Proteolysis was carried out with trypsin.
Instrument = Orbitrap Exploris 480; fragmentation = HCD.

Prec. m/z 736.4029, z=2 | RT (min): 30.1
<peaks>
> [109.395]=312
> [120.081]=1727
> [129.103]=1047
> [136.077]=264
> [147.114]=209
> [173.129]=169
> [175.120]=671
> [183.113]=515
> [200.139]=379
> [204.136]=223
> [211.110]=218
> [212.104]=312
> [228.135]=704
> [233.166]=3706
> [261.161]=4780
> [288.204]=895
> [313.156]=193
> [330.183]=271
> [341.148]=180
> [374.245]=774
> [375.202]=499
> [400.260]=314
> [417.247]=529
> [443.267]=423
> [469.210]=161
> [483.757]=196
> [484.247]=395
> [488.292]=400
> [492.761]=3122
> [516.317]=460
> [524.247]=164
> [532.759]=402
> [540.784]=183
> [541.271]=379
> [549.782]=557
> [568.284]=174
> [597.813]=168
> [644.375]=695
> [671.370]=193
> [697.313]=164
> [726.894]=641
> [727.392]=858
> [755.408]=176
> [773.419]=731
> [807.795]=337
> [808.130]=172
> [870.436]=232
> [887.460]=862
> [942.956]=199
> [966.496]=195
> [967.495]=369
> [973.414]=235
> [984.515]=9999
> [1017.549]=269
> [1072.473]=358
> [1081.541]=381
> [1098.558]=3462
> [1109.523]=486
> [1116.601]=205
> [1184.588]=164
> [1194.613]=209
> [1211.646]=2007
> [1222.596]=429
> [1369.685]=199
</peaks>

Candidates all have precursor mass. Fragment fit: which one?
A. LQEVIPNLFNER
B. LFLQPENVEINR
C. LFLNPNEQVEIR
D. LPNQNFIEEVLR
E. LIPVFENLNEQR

C (LFLNPNEQVEIR). b and y ions matched to peaks: 1 for A, 6 for B, 16 for C, 4 for D and 1 for E.

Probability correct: 99%
Peak identities: {"y_8": 984.515, "b_2": 261.161, "a_2": 233.166, "y_9": 1098.558, "y_8^2+": 492.761, "y_10": 1211.646, "Imm-F": 120.081, "y_2": 288.204, "y_7": 887.460, "prec-H2O^2+": 727.392, "b_3": 374.245, "y_6": 773.419, "internal-LN": 228.135, "y_5": 644.375, "y_1": 175.120, "y_9^2+": 549.782, "y_3": 417.247, "internal-FLN": 375.202, "y_4": 516.317, "b_4": 488.292, "y_8-NH3^2+": 484.247, "y_9-NH3": 1081.541, "internal-LN-CO": 200.139, "y_9-NH3^2+": 541.271, "y_8-NH3": 967.495, "internal-NP": 212.104, "y_7-NH3": 870.436, "y_10-NH3": 1194.613, "y_8-H2O^2+": 483.757, "y_8-H2O": 966.496, "internal-PNE": 341.148, "y_6-H2O": 755.408, "y_10-NH3^2+": 597.813, "b_10": 1184.588}